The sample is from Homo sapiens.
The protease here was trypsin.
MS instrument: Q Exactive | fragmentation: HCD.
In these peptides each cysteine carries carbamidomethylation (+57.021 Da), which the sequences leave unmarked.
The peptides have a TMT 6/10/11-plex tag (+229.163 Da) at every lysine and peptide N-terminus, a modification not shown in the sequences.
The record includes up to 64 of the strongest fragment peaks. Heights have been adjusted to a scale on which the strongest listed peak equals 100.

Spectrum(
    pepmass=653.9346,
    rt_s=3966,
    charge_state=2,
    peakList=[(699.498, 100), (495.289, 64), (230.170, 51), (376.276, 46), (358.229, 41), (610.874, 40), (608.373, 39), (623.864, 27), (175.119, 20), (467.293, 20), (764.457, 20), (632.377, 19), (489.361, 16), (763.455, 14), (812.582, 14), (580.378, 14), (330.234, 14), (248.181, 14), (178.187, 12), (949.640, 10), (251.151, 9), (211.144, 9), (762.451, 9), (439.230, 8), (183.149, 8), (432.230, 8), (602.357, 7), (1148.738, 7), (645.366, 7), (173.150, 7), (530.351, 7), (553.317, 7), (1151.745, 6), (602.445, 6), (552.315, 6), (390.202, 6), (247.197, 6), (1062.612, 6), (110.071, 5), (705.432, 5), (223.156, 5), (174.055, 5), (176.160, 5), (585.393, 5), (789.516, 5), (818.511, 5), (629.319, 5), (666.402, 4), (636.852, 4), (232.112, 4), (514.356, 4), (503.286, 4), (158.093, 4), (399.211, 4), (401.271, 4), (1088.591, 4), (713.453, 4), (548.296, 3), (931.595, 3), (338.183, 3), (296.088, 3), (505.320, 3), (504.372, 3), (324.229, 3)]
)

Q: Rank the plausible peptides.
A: QHLPLIK
Est. probability: 99%

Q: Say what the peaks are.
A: [(699.498, "y4"), (495.289, "b2"), (230.170, "tag ion"), (376.276, "y1"), (358.229, "b1"), (608.373, "b3"), (467.293, "a2"), (489.361, "y2"), (812.582, "y5"), (580.378, "a3"), (330.234, "a1"), (949.640, "y6"), (251.151, "int. HL"), (211.144, "int. LP"), (183.149, "int. LP-28"), (602.445, "y3"), (110.071, "immonium H"), (705.432, "b4"), (223.156, "int. HL-28"), (818.511, "b5"), (931.595, "b6"), (324.229, "int. LPL")]

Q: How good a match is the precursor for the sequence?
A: That is an error of +0.6 ppm, since the calculated m/z is 653.9342.

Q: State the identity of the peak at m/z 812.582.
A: The ion y5 accounts for m/z 812.582: the last 5 residues (LPLIK), charge 1+.

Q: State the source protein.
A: Fibrinogen alpha chain (FGA, P02671), residues 219 to 225.

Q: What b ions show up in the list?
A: b1, b2, b3, b4, b5 and b6.